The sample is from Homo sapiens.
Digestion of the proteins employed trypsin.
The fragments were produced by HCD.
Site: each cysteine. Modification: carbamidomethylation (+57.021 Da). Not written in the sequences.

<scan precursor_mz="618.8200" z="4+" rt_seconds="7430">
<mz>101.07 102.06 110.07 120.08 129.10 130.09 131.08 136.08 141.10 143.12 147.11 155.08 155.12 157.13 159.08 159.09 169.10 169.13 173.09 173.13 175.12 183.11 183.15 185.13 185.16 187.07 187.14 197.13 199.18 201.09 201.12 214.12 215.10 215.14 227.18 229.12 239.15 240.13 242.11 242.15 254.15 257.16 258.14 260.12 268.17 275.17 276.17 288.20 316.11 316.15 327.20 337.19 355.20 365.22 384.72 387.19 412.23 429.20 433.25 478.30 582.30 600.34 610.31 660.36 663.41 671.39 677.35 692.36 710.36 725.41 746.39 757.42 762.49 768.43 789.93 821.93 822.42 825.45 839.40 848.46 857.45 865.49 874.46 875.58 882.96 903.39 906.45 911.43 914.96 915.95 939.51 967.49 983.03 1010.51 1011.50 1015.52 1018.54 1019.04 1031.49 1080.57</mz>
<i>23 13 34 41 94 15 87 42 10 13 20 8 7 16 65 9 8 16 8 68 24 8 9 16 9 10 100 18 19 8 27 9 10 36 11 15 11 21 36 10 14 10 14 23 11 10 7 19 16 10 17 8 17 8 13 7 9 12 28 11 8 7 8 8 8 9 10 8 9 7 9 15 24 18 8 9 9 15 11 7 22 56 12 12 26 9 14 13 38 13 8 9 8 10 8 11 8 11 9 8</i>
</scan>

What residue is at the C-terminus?
Lysine, written K.

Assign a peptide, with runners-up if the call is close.
SATLASIDAELQKLKEM(ox)TNHQK (probable)

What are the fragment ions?
129.10 = y1-H2O; 131.08 = a2; 159.08 = b2; 914.96 = y15 2+; 242.11 = b3-H2O; 110.07 = immonium H; 882.96 = y15-CH4SO 2+; 260.12 = b3; 101.07 = immonium Q; 857.45 = y14 2+; 147.11 = y1; 355.20 = b4-H2O; 316.11 = int(DAE); 825.45 = y14-CH4SO 2+; 757.42 = y12 2+; 130.09 = y1-NH3; 258.14 = y2-NH3; 906.45 = y15-NH3 2+; 102.06 = immonium E; 429.20 = int(IDAE); 839.40 = y7-CH4SO; 257.16 = y2-H2O; 316.15 = int(SID); 275.17 = y2; 903.39 = y7; 412.23 = y3; 710.36 = y6-CH4SO; 821.93 = y13 2+; 967.49 = y8-CH4SO; 1031.49 = y8; 789.93 = y13-CH4SO 2+; 610.31 = y15 3+; 692.36 = y11-NH3 2+; 848.46 = y14-H2O 2+; 387.19 = int(ASID); 725.41 = y12-CH4SO 2+

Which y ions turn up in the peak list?
y1, y2, y3, y7, y8, y12, y13, y14 and y15.